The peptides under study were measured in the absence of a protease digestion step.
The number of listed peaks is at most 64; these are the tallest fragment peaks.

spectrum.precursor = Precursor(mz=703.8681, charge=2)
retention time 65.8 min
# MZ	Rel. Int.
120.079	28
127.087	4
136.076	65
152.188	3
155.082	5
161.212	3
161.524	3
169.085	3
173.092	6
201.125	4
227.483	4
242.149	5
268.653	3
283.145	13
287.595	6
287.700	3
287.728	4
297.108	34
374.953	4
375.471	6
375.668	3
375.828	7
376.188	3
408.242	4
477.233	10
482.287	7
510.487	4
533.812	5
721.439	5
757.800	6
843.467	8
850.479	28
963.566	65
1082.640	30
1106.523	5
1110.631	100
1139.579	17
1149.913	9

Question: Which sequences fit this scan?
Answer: {"GPLPRTVELFYD": "confident, 99%"}

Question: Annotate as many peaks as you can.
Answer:
immonium F 120.08
a2 127.09
immonium Y 136.08
b2 155.08
int(TV) 201.13
y2 297.11
b9^2 482.29
b7 721.44
b8 850.48
b9 963.57
a10 1082.64
b10 1110.63
y9 1139.58

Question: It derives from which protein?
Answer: Glutathione S-transferase kappa 1 (GSTK1, Q9Y2Q3), residues 2 to 13.

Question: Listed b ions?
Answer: b2, b7, b8, b9 and b10.

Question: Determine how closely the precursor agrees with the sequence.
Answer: theoretical_mz=703.8694; error=-1.8 ppm.